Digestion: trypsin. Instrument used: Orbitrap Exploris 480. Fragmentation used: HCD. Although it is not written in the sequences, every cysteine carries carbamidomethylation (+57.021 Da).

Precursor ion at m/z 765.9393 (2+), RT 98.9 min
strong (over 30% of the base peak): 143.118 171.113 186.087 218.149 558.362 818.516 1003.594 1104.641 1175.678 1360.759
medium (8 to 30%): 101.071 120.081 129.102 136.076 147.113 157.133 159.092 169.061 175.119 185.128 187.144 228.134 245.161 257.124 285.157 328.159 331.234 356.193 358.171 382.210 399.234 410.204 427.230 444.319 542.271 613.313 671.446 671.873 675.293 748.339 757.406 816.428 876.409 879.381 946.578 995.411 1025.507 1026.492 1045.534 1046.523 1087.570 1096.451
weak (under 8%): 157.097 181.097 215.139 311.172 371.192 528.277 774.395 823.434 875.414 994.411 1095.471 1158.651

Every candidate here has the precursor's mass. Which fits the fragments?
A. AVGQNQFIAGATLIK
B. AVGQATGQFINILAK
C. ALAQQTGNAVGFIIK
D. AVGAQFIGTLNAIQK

Candidate B.

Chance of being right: 99%
Annotated peaks:
147.113,y(1)
218.149,y(2)
331.234,y(3)
444.319,y(4)
558.362,y(5)
671.446,y(6)
818.516,y(7)
946.578,y(8)
1003.594,y(9)
1104.641,y(10)
1175.678,y(11)
1360.759,y(13)
171.113,b(2)
228.134,b(3)
356.193,b(4)
427.230,b(5)
528.277,b(6)
129.102,y(1)-H2O
1158.651,y(11)-NH3
671.873,y(13)-H2O++
410.204,b(5)-NH3
143.118,a(2)
399.234,a(5)
157.097,int(VG)
157.133,int(LA-CO)
185.128,int(LA)
186.087,int(GQ)
257.124,int(GQA)
285.157,int(VGQ)
358.171,int(GQAT)
101.071,Imm-Q
120.081,Imm-F
Apparently also in the isolation window: IPSAVGYQPTLATDMGQMQER, 3+, precursor 765.03. Ions: y(1) 175.119, y(6) 748.339, b(8) 816.428, y(7) 879.381, y(8) 994.411